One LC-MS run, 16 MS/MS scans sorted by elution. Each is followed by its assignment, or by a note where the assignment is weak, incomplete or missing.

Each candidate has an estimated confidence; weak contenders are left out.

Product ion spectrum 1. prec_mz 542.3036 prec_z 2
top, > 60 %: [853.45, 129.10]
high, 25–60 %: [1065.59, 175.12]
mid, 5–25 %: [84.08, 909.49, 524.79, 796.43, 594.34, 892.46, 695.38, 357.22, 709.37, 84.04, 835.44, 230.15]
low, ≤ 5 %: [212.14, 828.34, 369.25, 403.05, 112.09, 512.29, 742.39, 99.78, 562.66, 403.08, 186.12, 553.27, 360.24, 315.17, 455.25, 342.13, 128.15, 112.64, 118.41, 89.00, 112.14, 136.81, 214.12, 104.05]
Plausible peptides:
1) TKGTTSFGKR via the M+1 peak [very strong, 99%]
Labelled peaks: 175.12 y1 +R, 360.24 y3 +GK, 594.34 y5 +SF, 695.38 y6 +T, 796.43 y7 +T, 853.45 y8 +G, 230.15 b2 +TK, 835.44 y8-H2O, 212.14 b2-H2O, 186.12 KG internal, 84.08 imm K-NH3, 112.09 imm R-NH3

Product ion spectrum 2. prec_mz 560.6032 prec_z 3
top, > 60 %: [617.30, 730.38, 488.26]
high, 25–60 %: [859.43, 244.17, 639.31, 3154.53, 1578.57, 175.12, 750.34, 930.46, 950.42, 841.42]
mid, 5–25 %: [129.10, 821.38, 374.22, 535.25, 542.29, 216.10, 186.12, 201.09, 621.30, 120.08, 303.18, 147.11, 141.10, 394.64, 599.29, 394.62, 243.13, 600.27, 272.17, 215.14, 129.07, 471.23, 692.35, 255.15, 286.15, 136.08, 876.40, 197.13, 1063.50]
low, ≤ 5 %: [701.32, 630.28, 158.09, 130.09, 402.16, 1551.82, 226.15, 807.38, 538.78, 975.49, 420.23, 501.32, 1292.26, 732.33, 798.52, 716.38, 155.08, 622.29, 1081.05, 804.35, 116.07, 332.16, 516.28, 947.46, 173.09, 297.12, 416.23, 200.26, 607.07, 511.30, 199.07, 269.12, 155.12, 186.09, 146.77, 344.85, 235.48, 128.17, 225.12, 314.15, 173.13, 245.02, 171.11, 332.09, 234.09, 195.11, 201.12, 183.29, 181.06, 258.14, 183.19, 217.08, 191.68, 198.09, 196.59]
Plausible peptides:
1) (cam)-KYADSQAELENAQR [moderate, 75%]
2) K(cam)YADSQAELENAQR [very weak, 10%]
3) anything else [very weak, 15%]
The peaks do not settle the modification site.
Labelled peaks (best match): 175.12 y1 +R, 303.18 y2 +Q, 374.22 y3 +A, 488.26 y4 +N, 617.30 y5 +E, 730.38 y6 +L, 859.43 y7 +E, 930.46 y8 +A, 186.12 b1 +(cam)-K, 420.23 b3 +YA, 535.25 b4 +D, 622.29 b5 +S, 750.34 b6 +Q, 821.38 b7 +A, 950.42 b8 +E, 1063.50 b9 +L, 158.09 y1-NH3, 286.15 y2-NH3, 471.23 y4-NH3, 599.29 y5-H2O, 600.27 y5-NH3, 841.42 y7-H2O, 332.16 b2-NH3, 732.33 b6-H2O, 804.35 b7-NH3, 173.09 AE-CO internal, 186.09 NA internal, 198.09 SQ-H2O internal, 201.09 AE internal, 215.14 EL-CO internal, 216.10 SQ internal, 225.12 EL-H2O internal, 243.13 EL internal, 314.15 NAQ internal, 402.16 ADSQ internal, 136.08 imm Y

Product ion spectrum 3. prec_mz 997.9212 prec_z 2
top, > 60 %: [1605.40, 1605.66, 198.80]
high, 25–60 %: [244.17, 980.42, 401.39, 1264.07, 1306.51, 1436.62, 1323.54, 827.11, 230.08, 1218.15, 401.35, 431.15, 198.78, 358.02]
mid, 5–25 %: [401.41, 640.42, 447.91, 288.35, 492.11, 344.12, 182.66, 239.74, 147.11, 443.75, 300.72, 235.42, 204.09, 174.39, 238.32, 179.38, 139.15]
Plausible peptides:
1) NDNSQIDNNNNYETN(deam)PK [weak, 40%]
2) NDNSQIDNNN(deam)NYETNPK [very weak, 25%]
3) NDNSQIDNNNN(deam)YETNPK [very weak, 20%]
The peaks do not settle the modification site.
Labelled peaks (best match): 147.11 y1 +K, 244.17 y2 +P, 980.42 y8, 1323.54 y11 +DNN, 1436.62 y12 +I, 230.08 b2 +ND, 344.12 b3 +N, 431.15 b4 +S, 1306.51 y11-NH3

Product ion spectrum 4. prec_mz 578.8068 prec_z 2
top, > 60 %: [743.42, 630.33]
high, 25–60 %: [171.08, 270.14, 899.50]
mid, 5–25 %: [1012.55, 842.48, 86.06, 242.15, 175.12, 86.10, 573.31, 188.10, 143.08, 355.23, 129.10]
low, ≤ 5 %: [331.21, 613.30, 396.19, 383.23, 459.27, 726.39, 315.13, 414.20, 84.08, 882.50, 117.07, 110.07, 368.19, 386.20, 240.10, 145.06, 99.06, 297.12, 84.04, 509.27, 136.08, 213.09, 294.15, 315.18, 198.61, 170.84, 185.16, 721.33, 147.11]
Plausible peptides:
1) GSP(ox)GVLGNQGVR [strong, 90%]
Labelled peaks: 175.12 y1 +R, 331.21 y3 +GV, 459.27 y4 +Q, 573.31 y5 +N, 630.33 y6 +G, 743.42 y7 +L, 842.48 y8 +V, 899.50 y9 +G, 1012.55 y10 +P(ox), 145.06 b2 +GS, 315.13 b4 +P(ox)G, 414.20 b5 +V, 613.30 y6-NH3, 726.39 y7-NH3, 240.10 b3-H2O, 297.12 b4-H2O, 396.19 b5-H2O, 509.27 b6-H2O, 117.07 a2, 386.20 a5, 143.08 P(ox)G-CO internal, 171.08 P(ox)G internal, 270.14 P(ox)GV internal, 383.23 P(ox)GVL internal, 84.04 imm Q-NH3, 86.10 imm L/I

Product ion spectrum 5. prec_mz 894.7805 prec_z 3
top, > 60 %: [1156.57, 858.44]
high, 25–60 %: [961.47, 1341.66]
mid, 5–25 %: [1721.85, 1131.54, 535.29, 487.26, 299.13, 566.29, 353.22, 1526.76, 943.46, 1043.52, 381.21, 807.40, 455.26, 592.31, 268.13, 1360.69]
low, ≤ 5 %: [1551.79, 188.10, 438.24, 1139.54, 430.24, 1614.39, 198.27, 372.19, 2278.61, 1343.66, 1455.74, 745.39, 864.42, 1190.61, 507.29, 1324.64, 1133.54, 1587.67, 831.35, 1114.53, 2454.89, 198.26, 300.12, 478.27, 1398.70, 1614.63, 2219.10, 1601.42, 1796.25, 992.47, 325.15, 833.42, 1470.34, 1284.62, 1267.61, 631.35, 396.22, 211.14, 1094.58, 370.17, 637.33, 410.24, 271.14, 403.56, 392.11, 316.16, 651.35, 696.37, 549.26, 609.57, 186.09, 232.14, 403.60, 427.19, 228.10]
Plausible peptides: none found

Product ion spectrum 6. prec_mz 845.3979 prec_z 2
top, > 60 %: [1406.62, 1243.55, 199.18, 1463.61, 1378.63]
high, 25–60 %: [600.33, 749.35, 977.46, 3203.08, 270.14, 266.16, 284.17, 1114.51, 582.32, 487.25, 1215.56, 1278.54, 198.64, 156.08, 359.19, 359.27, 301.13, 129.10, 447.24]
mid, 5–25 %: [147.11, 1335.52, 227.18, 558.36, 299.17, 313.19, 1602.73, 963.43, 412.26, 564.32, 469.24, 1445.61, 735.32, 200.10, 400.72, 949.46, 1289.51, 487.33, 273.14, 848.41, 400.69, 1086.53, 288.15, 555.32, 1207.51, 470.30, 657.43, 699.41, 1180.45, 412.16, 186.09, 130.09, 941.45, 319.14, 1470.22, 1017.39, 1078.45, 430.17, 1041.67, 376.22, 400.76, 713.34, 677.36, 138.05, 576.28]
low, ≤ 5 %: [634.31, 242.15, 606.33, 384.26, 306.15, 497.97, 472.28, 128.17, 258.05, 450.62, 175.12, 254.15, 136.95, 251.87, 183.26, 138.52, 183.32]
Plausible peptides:
1) LIGQAEDVEHEYHK plus a sodium ion in place of a proton (+21.982 Da), site not determined [strong, 90%]
Labelled peaks: 147.11 y1 +K, 284.17 y2 +H, 447.24 y3 +Y, 576.28 y4 +E, 713.34 y5 +H, 941.45 y7 +VE, 1078.45 y8 +D(na), 1207.51 y9 +E, 1278.54 y10 +A, 1463.61 y12 +GQ, 227.18 b2 +LI, 412.26 b4 +GQ, 749.35 b7 +AED(na), 848.41 b8 +V, 977.46 b9 +E, 1114.51 b10 +H, 1243.55 b11 +E, 1406.62 b12 +Y, 129.10 y1-H2O, 130.09 y1-NH3, 266.16 y2-H2O, 1445.61 y12-H2O, 199.18 a2, 384.26 a4, 949.46 a9, 1086.53 a10, 1215.56 a11, 1378.63 a12, 186.09 GQ internal, 200.10 QA internal, 273.14 YH-CO internal, 299.17 IGQ internal, 301.13 YH internal, 412.16 HEY-H2O internal, 430.17 HEY internal

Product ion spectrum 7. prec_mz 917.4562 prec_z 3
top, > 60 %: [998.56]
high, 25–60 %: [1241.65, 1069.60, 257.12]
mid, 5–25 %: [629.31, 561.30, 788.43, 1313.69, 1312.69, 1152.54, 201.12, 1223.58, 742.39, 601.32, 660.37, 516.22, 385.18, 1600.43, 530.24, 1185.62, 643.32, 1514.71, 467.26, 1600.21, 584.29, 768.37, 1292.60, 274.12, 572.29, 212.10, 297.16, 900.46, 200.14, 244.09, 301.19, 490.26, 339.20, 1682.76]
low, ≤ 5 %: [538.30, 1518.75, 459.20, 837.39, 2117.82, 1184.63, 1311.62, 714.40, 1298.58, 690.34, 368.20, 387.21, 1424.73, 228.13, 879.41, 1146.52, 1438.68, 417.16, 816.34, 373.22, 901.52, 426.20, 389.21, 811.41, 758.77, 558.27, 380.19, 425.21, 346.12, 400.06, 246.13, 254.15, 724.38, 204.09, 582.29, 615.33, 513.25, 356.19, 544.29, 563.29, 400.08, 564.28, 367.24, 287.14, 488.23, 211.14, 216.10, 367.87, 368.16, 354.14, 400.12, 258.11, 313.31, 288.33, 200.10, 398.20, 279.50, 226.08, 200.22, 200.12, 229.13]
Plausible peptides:
1) (cam)-AQQPAHFTVDASQAGDAPIQVATVDR [moderate, 70%]
2) anything else [very weak, 30%]
Labelled peaks: 389.21 y3 +VDR, 490.26 y4 +T, 561.30 y5 +A, 660.37 y6 +V, 788.43 y7 +Q, 901.52 y8 +I, 998.56 y9 +P, 1069.60 y10 +A, 1184.63 y11 +D, 1241.65 y12 +G, 1312.69 y13 +A, 257.12 b2 +(cam)-AQ, 385.18 b3 +Q, 690.34 b6 +PAH, 837.39 b7 +F, 1152.54 b10 +TVD, 1223.58 b11 +A, 1438.68 b13 +SQ, 368.16 b3-NH3, 1292.60 b12-H2O, 229.13 a2, 200.10 QA internal, 200.14 QV-CO internal, 201.12 TV internal, 211.14 PI internal, 216.10 SQ internal, 228.13 QV internal, 244.09 AGD internal, 287.14 ASQ internal, 297.16 QPA internal, 339.20 PIQ internal, 425.21 QQPA internal

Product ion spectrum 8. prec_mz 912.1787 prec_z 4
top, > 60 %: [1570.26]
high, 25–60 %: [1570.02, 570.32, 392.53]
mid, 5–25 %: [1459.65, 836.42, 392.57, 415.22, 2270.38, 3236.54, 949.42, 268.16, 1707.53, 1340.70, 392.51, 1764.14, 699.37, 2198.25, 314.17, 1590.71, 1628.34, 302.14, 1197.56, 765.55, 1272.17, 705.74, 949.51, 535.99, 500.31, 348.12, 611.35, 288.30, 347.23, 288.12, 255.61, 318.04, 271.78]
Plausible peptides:
1) LTAELASEMSGPSQNHSFNTDSPFFLHEPTQPK via the M+1 peak [very weak, 35%]
2) LTAELASEMSGPSQN(deam)HSFNTDSPFFLHEPTQPK [very weak, 10%]
3) LTAELASEMSGPSQNHSFN(deam)TDSPFFLHEPTQPK [very weak, 10%]
4) anything else [weak, 45%]
The 1 Da shift has two readings: isotope or deamidation.
Labelled peaks (best match): 570.32 y5, 699.37 y6 +E, 836.42 y7 +H, 949.51 y8 +L, 1340.70 y11 +PFF, 415.22 b4, 268.16 b3-H2O, 288.12 ASE internal, 302.14 TAE internal, 314.17 AEL internal, 348.12 SEM internal

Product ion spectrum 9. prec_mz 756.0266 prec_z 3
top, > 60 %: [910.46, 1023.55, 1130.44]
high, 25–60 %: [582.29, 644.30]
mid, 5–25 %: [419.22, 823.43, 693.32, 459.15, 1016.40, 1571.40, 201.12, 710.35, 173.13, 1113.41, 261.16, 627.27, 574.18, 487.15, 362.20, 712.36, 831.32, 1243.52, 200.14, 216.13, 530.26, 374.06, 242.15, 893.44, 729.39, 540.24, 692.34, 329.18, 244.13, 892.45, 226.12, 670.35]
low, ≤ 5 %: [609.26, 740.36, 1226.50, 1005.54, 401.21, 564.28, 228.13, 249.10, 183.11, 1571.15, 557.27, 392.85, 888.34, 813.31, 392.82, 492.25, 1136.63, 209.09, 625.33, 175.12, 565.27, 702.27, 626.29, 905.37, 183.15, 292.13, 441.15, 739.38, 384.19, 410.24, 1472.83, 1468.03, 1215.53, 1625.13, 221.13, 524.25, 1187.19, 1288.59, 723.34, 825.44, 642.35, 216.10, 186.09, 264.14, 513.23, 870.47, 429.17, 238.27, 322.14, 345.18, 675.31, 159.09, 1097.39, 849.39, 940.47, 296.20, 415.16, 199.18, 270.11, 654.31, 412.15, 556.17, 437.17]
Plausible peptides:
1) C(pyrocam)DDISKEGQNIISLQYGTNK [moderate, 70%]
2) anything else [very weak, 30%]
Labelled peaks: 261.16 y2 +NK, 362.20 y3 +T, 419.22 y4 +G, 582.29 y5 +Y, 710.35 y6 +Q, 823.43 y7 +L, 910.46 y8 +S, 1023.55 y9 +I, 1136.63 y10 +I, 374.06 b3 +C(pyrocam)DD, 487.15 b4 +I, 574.18 b5 +S, 702.27 b6 +K, 831.32 b7 +E, 888.34 b8 +G, 1016.40 b9 +Q, 1130.44 b10 +N, 1243.52 b11 +I, 244.13 y2-NH3, 345.18 y3-NH3, 401.21 y4-H2O, 564.28 y5-H2O, 565.27 y5-NH3, 692.34 y6-H2O, 693.32 y6-NH3, 892.45 y8-H2O, 893.44 y8-NH3, 1005.54 y9-H2O, 556.17 b5-H2O, 813.31 b7-H2O, 1113.41 b10-NH3, 1226.50 b11-NH3, 459.15 a4, 1215.53 a11, 173.13 IS-CO internal, 183.11 IS-H2O internal, 186.09 GQ internal, 200.14 NI-CO internal, 201.12 IS internal, 216.10 TN internal, 216.13 SK internal, 228.13 NI internal, 242.15 LQ internal, 264.14 QY-CO internal, 292.13 QY internal, 322.14 YGT internal, 329.18 SLQ internal, 429.17 EGQN internal, 492.25 SLQY internal

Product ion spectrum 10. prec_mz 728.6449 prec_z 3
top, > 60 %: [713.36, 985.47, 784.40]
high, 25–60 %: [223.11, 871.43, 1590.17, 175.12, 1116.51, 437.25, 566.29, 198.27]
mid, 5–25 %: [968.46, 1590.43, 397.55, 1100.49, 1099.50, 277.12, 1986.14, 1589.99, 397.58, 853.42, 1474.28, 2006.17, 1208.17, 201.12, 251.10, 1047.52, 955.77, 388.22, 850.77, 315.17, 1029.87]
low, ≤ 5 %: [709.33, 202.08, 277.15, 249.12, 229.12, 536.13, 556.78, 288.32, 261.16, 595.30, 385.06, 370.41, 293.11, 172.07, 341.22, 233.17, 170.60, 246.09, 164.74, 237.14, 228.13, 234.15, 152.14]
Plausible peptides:
1) SYGNN(deam)GC(cam)SGGLMNSAFEYVR [moderate, 70%]
2) SYGN(deam)NGC(cam)SGGLMNSAFEYVR [very weak, 15%]
3) SYGNNGC(cam)SGGLMNSAFEYVR via the M+1 peak [very weak, 5%]
The 1 Da shift has two readings: isotope or deamidation.
Labelled peaks (best match): 175.12 y1 +R, 437.25 y3 +YV, 566.29 y4 +E, 713.36 y5 +F, 784.40 y6 +A, 871.43 y7 +S, 985.47 y8 +N, 1116.51 y9 +M, 251.10 b2 +SY, 853.42 y7-H2O, 1099.50 y9-NH3, 223.11 a2, 172.07 GN internal, 202.08 NS internal, 228.13 GGL internal, 246.09 MN internal, 249.12 FE-CO internal, 277.12 FE internal, 293.11 EY internal, 315.17 SGGL internal

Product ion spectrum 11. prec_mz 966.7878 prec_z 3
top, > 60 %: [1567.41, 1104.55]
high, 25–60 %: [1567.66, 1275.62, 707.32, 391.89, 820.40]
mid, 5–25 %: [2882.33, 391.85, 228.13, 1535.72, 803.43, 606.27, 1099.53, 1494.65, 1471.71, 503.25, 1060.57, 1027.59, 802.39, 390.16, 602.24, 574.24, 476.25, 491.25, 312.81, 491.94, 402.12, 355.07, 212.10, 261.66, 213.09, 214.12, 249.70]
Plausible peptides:
1) TSSNIIFSN(deam)GNLDPWM(ox)GGGILTDQSEK [moderate, 75%]
2) TSSNIIFSNGN(deam)LDPWM(ox)GGGILTDQSEK [very weak, 15%]
3) anything else [very weak, 10%]
Labelled peaks (best match): 491.25 y4, 606.27 y5 +D, 707.32 y6 +T, 820.40 y7 +L, 1104.55 y11, 390.16 b4, 503.25 b5 +I, 802.39 y7-H2O, 228.13 GGI internal

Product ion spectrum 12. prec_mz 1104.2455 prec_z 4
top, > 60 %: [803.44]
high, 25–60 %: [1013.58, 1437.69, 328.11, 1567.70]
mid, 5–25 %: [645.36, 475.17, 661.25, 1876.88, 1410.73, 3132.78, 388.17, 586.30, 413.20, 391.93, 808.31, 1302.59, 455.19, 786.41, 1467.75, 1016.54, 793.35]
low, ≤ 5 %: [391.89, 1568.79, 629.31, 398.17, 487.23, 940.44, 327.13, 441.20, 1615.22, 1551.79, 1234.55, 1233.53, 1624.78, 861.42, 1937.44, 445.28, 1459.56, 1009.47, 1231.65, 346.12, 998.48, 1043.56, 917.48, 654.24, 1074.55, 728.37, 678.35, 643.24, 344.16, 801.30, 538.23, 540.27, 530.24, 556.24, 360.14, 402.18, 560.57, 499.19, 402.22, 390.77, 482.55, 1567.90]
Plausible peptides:
1) DTEEWFPDDPNDFNTVENTVAVPDDIPDNLHTDPSNLSK via the M+1 peak [weak, 50%]
2) anything else [weak, 50%]
Labelled peaks: 645.36 y6, 861.42 y8 +TD, 998.48 y9 +H, 1437.69 y13, 1876.88 y34 2+, 346.12 b3 +DTE, 475.17 b4 +E, 661.25 b5 +W, 808.31 b6 +F, 328.11 b3-H2O, 643.24 b5-H2O, 327.13 DPN internal, 360.14 TEE internal, 441.20 PDDI internal, 654.24 PDDPND internal

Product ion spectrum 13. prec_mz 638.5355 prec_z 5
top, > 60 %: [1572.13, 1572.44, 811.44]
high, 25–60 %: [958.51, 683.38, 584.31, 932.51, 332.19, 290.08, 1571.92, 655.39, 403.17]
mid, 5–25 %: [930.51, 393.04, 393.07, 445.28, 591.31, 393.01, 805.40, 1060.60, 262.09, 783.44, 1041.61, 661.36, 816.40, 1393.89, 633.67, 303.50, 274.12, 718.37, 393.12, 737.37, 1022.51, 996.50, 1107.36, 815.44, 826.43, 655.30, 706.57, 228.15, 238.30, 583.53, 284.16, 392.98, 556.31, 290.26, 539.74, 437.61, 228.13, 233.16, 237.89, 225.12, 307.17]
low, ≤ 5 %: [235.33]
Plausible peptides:
1) ARPGTTVQFLC(cam)ELSTITGMKGGKVFWM(ox)R via the M+1 peak [strong, 85%]
2) ARPGTTVQFLC(cam)ELSTITGMKGGKVFW(ox)MR via the M+1 peak [very weak, 5%]
The peaks do not settle the modification site.
Labelled peaks (best match): 655.30 y4, 996.50 y8, 228.15 b2 +AR, 584.31 b6, 683.38 b7 +V, 811.44 b8 +Q, 958.51 b9 +F, 591.31 y4-CH4SO, 932.51 y8-CH4SO, 1060.60 y9-CH4SO, 655.39 a7, 930.51 a9, 403.17 LC(cam)E internal

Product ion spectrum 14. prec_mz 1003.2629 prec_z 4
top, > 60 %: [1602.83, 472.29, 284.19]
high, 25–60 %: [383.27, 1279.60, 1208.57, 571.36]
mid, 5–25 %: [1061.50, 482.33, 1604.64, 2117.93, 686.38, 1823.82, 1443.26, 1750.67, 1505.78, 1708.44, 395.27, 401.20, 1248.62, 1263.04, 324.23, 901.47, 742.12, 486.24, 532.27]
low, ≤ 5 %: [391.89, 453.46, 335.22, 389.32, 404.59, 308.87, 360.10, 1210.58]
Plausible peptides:
1) (cam)-LLVVSDPLSDHQAVYEANSVNVPLIAFC(cam)NTDVPLSR [weak, 40%]
2) anything else [weak, 60%]
Labelled peaks: 472.29 y4, 571.36 y5 +V, 686.38 y6 +D, 901.47 y8 +NT, 1061.50 y9 +C(cam), 1208.57 y10 +F, 1279.60 y11 +A, 1505.78 y13 +LI, 1602.83 y14 +P, 284.19 b2 +(cam)-LL, 383.27 b3 +V, 482.33 b4 +V, 324.23 PLI internal, 395.27 PLIA internal, 401.20 VVSD internal

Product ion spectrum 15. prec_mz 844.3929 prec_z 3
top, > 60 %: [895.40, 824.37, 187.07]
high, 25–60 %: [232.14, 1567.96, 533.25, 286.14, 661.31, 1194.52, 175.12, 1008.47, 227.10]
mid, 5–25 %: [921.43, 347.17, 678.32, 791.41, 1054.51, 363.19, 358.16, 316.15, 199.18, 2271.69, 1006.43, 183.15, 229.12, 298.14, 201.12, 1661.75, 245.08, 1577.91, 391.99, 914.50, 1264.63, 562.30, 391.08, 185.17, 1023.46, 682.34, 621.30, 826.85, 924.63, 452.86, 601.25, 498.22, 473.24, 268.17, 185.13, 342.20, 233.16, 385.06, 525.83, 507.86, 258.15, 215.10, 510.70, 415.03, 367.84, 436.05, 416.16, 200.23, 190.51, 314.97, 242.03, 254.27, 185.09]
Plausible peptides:
1) SLDSTDVFILDMGNQAYQWN(deam)GR [very strong, 99%]
Labelled peaks: 175.12 y1 +R, 232.14 y2 +G, 347.17 y3 +N(deam), 533.25 y4 +W, 661.31 y5 +Q, 824.37 y6 +Y, 895.40 y7 +A, 1023.46 y8 +Q, 1194.52 y10 +GN, 201.12 b2 +SL, 316.15 b3 +D, 1006.43 y8-NH3, 298.14 b3-H2O, 601.25 b6-H2O, 215.10 DV internal, 229.12 LD internal, 342.20 ILD internal, 473.24 ILDM internal

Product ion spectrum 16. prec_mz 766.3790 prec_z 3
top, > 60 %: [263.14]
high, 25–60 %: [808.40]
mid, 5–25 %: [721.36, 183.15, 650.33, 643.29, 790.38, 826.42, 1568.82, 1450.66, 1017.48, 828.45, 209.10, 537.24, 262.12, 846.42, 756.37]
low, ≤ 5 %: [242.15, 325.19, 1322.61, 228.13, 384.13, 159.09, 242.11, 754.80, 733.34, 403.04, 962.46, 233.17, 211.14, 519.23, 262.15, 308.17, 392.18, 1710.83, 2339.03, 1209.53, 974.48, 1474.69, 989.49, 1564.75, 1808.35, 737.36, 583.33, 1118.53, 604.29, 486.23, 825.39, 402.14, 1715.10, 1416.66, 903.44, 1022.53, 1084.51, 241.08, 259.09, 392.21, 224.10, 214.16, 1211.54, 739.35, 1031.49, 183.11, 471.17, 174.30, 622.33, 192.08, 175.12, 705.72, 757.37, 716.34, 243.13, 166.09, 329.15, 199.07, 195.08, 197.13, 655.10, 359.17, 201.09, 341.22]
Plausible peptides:
1) AHVNDLASPGSC(cam)LQLFNPIPF [strong, 90%]
Labelled peaks: 166.09 y1 +F, 263.14 y2 +P, 209.10 b2 +AH, 308.17 b3 +V, 537.24 b5 +ND, 650.33 b6 +L, 721.36 b7 +A, 808.40 b8 +S, 962.46 b10 +PG, 1209.53 b12 +SC(cam), 1322.61 b13 +L, 1710.83 b16 +QLF, 519.23 b5-H2O, 790.38 b8-H2O, 1031.49 b11-H2O, 622.33 a6, 183.15 PI-CO internal, 211.14 PI internal, 214.16 LQ-CO internal, 224.10 SPG-H2O internal, 242.11 SPG internal, 242.15 LQ internal, 262.12 FN internal, 325.19 NPI internal, 359.17 FNP internal, 402.14 PGSC(cam) internal, 643.29 PGSC(cam)LQ internal

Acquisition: The sample under study is from Schistosoma mansoni. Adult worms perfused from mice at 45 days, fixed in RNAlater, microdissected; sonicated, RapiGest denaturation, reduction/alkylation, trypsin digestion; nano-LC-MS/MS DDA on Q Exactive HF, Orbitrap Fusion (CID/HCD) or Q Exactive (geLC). Recorded for this sample: material: esophageal fragment; time: adult, 45 days after mouse infection. Proteins were subjected to digestion with trypsin.